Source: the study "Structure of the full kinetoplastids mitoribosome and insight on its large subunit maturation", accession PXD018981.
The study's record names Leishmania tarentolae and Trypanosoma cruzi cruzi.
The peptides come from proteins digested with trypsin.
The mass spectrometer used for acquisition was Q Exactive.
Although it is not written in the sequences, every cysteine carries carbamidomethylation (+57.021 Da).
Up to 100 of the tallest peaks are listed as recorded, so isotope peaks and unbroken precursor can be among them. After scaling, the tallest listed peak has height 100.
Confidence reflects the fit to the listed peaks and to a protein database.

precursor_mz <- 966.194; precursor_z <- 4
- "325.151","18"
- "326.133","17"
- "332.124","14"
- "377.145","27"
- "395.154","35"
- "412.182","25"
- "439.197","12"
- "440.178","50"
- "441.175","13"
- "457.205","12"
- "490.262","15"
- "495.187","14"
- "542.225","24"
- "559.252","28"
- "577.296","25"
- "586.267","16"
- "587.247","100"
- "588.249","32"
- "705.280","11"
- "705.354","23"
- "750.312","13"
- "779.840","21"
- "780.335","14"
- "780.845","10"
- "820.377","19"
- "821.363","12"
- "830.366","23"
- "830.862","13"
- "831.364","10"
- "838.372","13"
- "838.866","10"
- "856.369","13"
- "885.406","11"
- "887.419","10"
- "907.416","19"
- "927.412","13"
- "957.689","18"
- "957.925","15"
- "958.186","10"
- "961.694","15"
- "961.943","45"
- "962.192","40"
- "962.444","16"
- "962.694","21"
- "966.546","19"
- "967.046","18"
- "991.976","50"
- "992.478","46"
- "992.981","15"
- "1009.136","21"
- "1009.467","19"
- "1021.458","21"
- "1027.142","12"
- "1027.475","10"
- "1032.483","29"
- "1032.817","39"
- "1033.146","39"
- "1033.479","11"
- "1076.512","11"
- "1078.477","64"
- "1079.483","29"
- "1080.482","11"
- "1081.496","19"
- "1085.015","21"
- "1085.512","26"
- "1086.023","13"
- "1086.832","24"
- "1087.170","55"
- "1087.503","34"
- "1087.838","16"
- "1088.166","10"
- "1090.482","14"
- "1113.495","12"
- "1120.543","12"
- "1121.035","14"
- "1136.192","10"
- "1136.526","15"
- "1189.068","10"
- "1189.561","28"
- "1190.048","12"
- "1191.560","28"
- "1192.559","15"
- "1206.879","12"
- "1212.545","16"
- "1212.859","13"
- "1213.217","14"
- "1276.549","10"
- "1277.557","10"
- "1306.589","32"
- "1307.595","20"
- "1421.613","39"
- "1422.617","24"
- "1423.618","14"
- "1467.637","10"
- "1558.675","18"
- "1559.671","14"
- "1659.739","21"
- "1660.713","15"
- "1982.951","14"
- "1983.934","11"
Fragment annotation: {"490.262": "y4", "577.296": "y5 +S", "705.354": "y6 +Q", "820.377": "y7 +D", "907.416": "y8 +S", "1021.458": "y9 +N", "1078.477": "y10 +G", "1191.560": "y11 +L", "1306.589": "y12 +D", "1421.613": "y13 +D", "1558.675": "y14 +H", "779.840": "y14++", "1659.739": "y15 +T", "830.366": "y15++", "1982.951": "y18 +PLL", "991.976": "y18++", "1085.015": "y19++ +W", "1120.543": "y20++ +A", "1189.068": "y21++ +H", "1032.483": "y27+++", "1086.832": "y28+++ +Y", "457.205": "b4", "838.372": "b7 +FYA", "821.363": "y15-H2O++", "1076.512": "y19-NH3++", "325.151": "b3-H2O", "326.133": "b3-NH3", "439.197": "b4-H2O", "440.178": "b4-NH3", "586.267": "b5-H2O", "587.247": "b5-NH3", "750.312": "b6-NH3", "1467.637": "b12-H2O", "961.694": "prec-H2O++++", "961.943": "prec-NH3++++", "377.145": "internal DNF", "588.249": "b5-NH3 M+1", "780.335": "y14++ M+1", "830.862": "y15++ M+1", "831.364": "y15++ M+2", "962.192": "prec-NH3++++ M+1", "962.444": "prec-NH3++++ M+2", "962.694": "prec-NH3++++ M+3", "992.478": "y18++ M+1", "992.981": "y18++ M+2", "1032.817": "y27+++ M+1", "1033.146": "y27+++ M+2", "1033.479": "y27+++ M+3", "1079.483": "y10 M+1", "1080.482": "y10 M+2", "1085.512": "y19++ M+1", "1086.023": "y19++ M+2", "1087.170": "y28+++ M+1", "1087.503": "y28+++ M+2", "1087.838": "y28+++ M+3", "1121.035": "y20++ M+1", "1189.561": "y21++ M+1", "1192.559": "y11 M+1", "1307.595": "y12 M+1", "1422.617": "y13 M+1", "1423.618": "y13 M+2", "1559.671": "y14 M+1"}
Peptide call: QVDNFYANNQYQHAWPLLTHDDLGNSDQSNQTK 0.99
Formula: C167H241N49O58
Theoretical neutral mass: 3860.7415 Da
Matched intensity: 73%
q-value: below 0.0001
Species: Leishmania tarentolae
Precursor neutral mass: 3860.747 Da
Residues whose order the peaks leave open: Q1-N4, N8-Q12, P16-L18, N30-K33